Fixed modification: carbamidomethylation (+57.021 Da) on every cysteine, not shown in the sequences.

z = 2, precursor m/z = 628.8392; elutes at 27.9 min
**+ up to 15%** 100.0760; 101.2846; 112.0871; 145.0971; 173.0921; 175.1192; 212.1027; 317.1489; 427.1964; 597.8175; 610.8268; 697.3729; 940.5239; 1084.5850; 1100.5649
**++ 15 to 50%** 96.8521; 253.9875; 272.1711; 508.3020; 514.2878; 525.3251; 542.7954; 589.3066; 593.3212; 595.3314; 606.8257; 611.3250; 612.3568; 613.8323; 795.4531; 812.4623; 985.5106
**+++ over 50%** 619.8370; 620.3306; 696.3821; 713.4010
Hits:
1. ATGSQVTSPRPR, 99%
PTMs: none
Mass error: +0.4 ppm
Backbone bonds with an ion: 10 of 11
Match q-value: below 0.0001
Protein: Lipopolysaccharide export system protein LptH (lptH, Q9HVV7)
Residues: 152-163
Protein's organism: Pseudomonas aeruginosa
Stretches of unproven order: P9-R10
Ion assignments: 112.09 immonium R-NH3, 145.10 a2, 173.09 b2, 175.12 y1, 212.10 b3-H2O, 272.17 y2, 317.15 b4, 427.20 b5-H2O, 508.30 y4-NH3, 514.29 y9^2+, 525.33 y4, 542.80 y10^2+, 593.32 y11^2+, 595.33 y5-NH3, 612.36 y5, 619.84 parent-H2O^2+, 620.33 parent-NH3^2+, 696.38 y6-NH3, 713.40 y6, 795.45 y7-NH3, 812.46 y7, 940.52 y8, 985.51 b10, 1084.59 y10

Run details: Material from Pseudomonas aeruginosa PAO1 was analysed. Conditions of this sample: strain: PAO1; material: cell lysate; medium: iron-starvation medium. The proteins had been digested by trypsin. Acquisition was done on Q Exactive.